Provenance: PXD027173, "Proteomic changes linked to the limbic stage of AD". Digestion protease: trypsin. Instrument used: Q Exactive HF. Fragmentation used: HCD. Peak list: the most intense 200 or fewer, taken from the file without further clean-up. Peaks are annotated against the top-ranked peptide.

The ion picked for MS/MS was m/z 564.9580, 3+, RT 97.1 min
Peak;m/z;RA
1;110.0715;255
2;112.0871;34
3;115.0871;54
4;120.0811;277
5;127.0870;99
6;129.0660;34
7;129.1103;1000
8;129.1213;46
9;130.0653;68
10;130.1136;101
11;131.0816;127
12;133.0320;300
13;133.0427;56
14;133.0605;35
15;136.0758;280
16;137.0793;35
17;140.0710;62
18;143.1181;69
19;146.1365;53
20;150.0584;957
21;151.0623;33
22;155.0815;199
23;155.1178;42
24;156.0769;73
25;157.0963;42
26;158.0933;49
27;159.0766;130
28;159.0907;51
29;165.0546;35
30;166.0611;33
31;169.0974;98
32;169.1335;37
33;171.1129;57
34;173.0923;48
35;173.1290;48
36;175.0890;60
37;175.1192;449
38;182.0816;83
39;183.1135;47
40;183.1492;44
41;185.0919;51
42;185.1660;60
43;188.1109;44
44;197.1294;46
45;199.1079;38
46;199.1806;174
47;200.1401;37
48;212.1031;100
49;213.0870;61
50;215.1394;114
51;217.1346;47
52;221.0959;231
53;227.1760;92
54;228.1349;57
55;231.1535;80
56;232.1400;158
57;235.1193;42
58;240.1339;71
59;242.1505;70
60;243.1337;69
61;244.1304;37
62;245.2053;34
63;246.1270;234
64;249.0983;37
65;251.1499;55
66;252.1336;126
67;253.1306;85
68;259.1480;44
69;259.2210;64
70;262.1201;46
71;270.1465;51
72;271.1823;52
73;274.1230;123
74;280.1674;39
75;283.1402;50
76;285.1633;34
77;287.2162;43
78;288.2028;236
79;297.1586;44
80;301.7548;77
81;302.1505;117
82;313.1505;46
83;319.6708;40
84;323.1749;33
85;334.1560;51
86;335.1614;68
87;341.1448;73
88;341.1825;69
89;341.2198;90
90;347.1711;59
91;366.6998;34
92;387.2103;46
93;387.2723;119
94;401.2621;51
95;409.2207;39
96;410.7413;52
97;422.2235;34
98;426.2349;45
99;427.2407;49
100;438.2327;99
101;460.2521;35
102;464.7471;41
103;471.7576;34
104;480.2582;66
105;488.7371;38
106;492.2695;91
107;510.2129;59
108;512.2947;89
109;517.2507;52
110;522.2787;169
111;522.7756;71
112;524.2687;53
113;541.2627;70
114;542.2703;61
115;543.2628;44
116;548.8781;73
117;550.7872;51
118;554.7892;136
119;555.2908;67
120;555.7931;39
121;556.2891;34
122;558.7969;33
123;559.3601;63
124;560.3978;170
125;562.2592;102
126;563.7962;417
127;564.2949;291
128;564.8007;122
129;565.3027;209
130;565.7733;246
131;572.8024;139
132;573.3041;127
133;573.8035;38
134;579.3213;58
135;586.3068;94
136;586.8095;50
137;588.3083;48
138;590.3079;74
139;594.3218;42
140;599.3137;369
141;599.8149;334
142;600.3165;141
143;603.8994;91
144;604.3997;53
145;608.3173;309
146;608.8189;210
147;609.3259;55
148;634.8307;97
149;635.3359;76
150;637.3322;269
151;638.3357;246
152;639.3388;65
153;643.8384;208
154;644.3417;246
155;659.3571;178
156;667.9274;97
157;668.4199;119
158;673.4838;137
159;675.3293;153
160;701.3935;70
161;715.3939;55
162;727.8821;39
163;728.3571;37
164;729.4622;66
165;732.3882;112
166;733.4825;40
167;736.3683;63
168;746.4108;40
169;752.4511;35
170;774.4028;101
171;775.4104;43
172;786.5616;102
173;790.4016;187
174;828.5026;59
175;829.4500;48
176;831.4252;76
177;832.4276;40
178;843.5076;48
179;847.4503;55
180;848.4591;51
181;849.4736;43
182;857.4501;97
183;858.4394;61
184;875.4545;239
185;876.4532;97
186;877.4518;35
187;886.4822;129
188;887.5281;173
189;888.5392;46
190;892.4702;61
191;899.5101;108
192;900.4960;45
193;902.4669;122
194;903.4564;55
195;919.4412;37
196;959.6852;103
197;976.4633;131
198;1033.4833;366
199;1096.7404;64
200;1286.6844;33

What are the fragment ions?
{"150.0584": "y1 +M", "221.0959": "y2 +A", "274.1230": "b2 +C[Carbamidomethyl]I", "387.2103": "b3 +I", "524.2687": "b4 +H", "774.4028": "b6 +LH", "875.4545": "b7 +T", "438.2327": "b7 2+", "522.2787": "b9 2+ +PA", "572.8024": "b10 2+ +T", "608.3173": "b11 2+ +A", "1286.6844": "b12 +A", "643.8384": "b12 2+", "857.4501": "b7-H2O", "599.3137": "b11-H2O 2+", "634.8307": "b12-H2O 2+", "727.8821": "b14-H2O 2+", "133.0427": "a1", "246.1270": "a2", "746.4108": "a6", "242.1505": "internal AAV", "244.1304": "internal ATA", "252.1336": "internal TPA-H2O", "270.1465": "internal TPA", "341.1825": "internal PATA", "110.0715": "imm(H)", "151.0623": "y1 isotope", "522.7756": "b9 2+ isotope", "573.3041": "b10 2+ isotope", "573.8035": "b10 2+ 2nd isotope", "599.8149": "b11-H2O 2+ isotope", "600.3165": "b11-H2O 2+ 2nd isotope", "608.8189": "b11 2+ isotope", "609.3259": "b11 2+ 2nd isotope", "635.3359": "b12-H2O 2+ isotope", "644.3417": "b12 2+ isotope", "775.4104": "b6 isotope", "876.4532": "b7 isotope", "877.4518": "b7 2nd isotope"}

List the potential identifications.
C[Carbamidomethyl]IIHLHTPATAAVSAM (prob. 99%)

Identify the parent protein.
Beta-adducin (ADD2, P35612), residues 224 to 239.

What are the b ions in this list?
b2, b3, b4, b6, b7, b9, b10, b11 and b12.

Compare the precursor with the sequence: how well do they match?
That is an error of +2.0 ppm, since the calculated m/z is 564.9569.